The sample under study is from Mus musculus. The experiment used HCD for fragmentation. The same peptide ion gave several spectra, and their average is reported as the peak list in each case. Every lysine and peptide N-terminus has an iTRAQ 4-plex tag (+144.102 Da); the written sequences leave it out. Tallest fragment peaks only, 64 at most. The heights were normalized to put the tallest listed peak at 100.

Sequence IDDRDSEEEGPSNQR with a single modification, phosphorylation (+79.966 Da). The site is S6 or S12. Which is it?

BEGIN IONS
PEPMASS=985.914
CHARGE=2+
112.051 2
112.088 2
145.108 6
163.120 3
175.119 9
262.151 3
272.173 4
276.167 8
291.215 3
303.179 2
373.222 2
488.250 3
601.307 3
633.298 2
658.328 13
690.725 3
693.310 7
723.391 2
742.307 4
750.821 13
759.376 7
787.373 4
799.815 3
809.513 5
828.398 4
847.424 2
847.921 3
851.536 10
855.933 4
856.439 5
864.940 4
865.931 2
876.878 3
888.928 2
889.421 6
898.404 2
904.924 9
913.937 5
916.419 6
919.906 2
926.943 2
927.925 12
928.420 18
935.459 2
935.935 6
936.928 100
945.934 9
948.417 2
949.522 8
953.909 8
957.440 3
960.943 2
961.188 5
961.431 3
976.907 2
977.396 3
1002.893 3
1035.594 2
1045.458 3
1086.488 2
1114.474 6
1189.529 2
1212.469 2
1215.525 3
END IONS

The assignment to S6 agrees with y6 at 658.328, y7 at 787.373 and y8 at 916.419, while the assignment to S12 does not. The peptide is IDDRDS[Phospho]EEEGPSNQR; the site is S6.

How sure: 99%
Peak assignments: 112.09 [imm. R-NH3]; 145.11 [cleaved tag]; 175.12 [y1]; 303.18 [y2]; 373.22 [b2]; 488.25 [b3]; 601.31 [y5]; 658.33 [y6]; 693.31 [y12-H3PO4++]; 742.31 [y12++]; 750.82 [y13-H3PO4++]; 759.38 [b5]; 787.37 [y7]; 799.82 [y13++]; 828.40 [b6-H3PO4]; 898.40 [y8-H2O]; 916.42 [y8]; 936.93 [p-H3PO4++]; 957.44 [b7-H3PO4]; 976.91 [p-H2O++]; 977.40 [p-NH3++]; 1045.46 [y9]; 1086.49 [b8-H3PO4]; 1114.47 [y10-H3PO4]; 1212.47 [y10]; 1215.53 [b9-H3PO4]